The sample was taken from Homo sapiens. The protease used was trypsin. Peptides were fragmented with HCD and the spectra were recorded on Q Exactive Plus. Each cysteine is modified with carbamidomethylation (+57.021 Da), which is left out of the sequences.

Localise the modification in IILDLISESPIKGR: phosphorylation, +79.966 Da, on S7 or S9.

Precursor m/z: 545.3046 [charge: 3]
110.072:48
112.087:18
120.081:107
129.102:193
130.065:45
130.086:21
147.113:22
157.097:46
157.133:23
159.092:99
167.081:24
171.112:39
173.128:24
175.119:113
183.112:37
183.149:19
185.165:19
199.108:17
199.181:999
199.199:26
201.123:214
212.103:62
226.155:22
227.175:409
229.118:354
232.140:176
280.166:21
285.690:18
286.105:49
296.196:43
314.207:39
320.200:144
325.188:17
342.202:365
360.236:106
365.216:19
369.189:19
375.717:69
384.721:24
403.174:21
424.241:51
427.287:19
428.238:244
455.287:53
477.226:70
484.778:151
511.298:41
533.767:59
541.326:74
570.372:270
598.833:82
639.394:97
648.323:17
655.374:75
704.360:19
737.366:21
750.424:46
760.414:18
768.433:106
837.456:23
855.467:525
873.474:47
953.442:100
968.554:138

The assignment to S9 agrees with y(6)^2 at 369.189 and y(6) at 737.366, while the assignment to S7 does not. S9 is the site: IILDLISES[+79.9663]PIKGR.

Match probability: 99%
Peak assignments: 199.18 -> a(2) | 855.47 -> y(8)-98 | 227.18 -> b(2) | 342.20 -> internal ILD | 229.12 -> internal LD | 570.37 -> y(5) | 428.24 -> y(8)-98^2 | 201.12 -> internal IS | 232.14 -> y(2) | 484.78 -> y(9)-98^2 | 320.20 -> y(6)-98^2 | 968.55 -> y(9)-98 | 175.12 -> y(1) | 768.43 -> y(7)-98 | 360.24 -> y(3) | 953.44 -> y(8) | 639.39 -> y(6)-98 | 598.83 -> y(11)-98^2 | 655.37 -> y(12)-98^2 | 541.33 -> y(10)-98^2 | 477.23 -> y(8)^2 | 533.77 -> y(9)^2 | 455.29 -> b(4) | 296.20 -> internal LIS-18 | 314.21 -> internal LIS | 183.11 -> internal IS-18 | 384.72 -> y(7)-98^2 | 173.13 -> internal IS-28 | 737.37 -> y(6) | 369.19 -> y(6)^2 | 704.36 -> y(12)^2 | 112.09 -> immonium R-17 | 285.69 -> y(5)^2